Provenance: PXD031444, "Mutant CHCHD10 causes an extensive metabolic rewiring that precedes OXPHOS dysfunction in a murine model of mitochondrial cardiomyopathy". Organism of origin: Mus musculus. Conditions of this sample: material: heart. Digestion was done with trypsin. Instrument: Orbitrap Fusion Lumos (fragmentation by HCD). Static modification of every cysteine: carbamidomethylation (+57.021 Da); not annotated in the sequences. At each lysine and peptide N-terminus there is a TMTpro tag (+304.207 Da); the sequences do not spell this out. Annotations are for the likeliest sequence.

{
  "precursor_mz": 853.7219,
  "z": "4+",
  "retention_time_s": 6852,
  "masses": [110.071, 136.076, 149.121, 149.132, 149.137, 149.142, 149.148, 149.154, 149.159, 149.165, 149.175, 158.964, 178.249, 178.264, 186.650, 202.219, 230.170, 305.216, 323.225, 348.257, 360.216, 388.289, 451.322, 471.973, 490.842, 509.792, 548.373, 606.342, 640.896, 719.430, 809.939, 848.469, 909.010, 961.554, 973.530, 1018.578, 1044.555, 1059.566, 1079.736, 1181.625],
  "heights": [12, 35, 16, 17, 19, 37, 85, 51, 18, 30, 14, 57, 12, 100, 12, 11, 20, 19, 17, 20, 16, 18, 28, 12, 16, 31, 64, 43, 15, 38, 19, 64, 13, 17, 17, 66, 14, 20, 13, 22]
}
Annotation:
m/z 451.32: y1 +K
m/z 548.37: y2 +P
m/z 490.84: y3++ +K
m/z 1079.74: y4 +V
m/z 909.01: y9++
m/z 973.53: y10++ +E
m/z 1059.57: y12++ +TA
m/z 606.34: b3 +ETA
m/z 719.43: b4 +I
m/z 848.47: b5 +E
m/z 961.55: b6 +L
m/z 1018.58: b7 +G
m/z 640.90: y5-NH3++
m/z 136.08: immonium Y
m/z 305.22: tag ion
Possible identities:
  ETAIELGYLTAEQFDEW(diox)VKPK | 0.80
Precursor neutral mass: 3410.858 Da